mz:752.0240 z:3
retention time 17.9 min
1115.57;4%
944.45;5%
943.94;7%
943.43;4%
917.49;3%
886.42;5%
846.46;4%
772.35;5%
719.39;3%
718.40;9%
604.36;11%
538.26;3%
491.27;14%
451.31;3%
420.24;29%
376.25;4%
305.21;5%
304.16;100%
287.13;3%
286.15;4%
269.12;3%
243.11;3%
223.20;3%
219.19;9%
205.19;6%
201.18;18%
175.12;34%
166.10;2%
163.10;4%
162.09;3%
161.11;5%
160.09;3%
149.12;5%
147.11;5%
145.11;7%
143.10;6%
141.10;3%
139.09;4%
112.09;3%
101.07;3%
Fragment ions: 101.07 -> immonium Q | 112.09 -> immonium R-NH3 | 175.12 -> y1 | 243.11 -> int(NQ) | 286.15 -> y2-H2O | 287.13 -> y2-NH3 | 304.16 -> y2 | 305.21 -> whole tag | 420.24 -> b1 | 491.27 -> b2 | 538.26 -> y8++ | 604.36 -> b3 | 718.40 -> b4 | 846.46 -> b5 | 917.49 -> b6
Rank 1: (itraq8)-DALNQAM(ox)DEELERDER
Conf.: 99%
Other candidates: none close
Mass error: +0.7 ppm
Share of listed intensity explained: 65%
Bonds covered: 9 of 15

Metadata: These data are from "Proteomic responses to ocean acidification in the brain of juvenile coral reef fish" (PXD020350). Species of origin: Acanthochromis polyacanthus. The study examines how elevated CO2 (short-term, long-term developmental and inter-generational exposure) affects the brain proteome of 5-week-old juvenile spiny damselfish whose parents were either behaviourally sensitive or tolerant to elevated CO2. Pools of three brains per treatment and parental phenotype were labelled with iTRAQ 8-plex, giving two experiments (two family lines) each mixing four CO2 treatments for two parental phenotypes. Sample conditions: material: whole brain; time: juvenile, 5 weeks old; extract: protein, tryptic peptides, SCX fractionated; mixed channels: control and elevated CO2 (short-term, long-term, inter-generational) for sensitive and tolerant parental phenotypes. The peptides come from proteins digested with trypsin. What were the spectra measured on? Q Exactive HF.